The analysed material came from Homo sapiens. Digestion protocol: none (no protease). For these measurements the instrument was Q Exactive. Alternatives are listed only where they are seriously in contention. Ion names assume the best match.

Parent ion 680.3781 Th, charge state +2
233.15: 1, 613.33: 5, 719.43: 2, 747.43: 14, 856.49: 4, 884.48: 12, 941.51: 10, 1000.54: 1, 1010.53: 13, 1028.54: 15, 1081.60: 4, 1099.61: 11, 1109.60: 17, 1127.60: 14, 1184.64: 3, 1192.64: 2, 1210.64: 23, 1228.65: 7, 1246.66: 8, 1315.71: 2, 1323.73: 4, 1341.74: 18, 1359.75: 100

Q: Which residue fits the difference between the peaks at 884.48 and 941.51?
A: The spacing comes out at 57.03. That corresponds to glycine (G), residue mass 57.02.

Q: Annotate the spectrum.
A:
ion	m/z
y2	233.15
y6	613.33
a7	719.43
b7	747.43
a8	856.49
b8	884.48
b9	941.51
a10	1000.54
b10-H2O	1010.53
b10	1028.54
a11	1099.61
b11-H2O	1109.60
b11	1127.60
b12-H2O	1210.64
b12	1228.65
y12	1246.66
p	1359.75

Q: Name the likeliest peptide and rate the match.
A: {"LPRGVSHHGSVTI": "99%"}

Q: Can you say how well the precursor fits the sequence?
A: The calculated m/z comes out at 680.3782, for an error of -0.2 ppm.

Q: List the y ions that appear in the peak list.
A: y2, y6 and y12.

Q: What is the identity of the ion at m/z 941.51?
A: m/z 941.51: b9, the first 9 residues (LPRGVSHHG), charge 1+.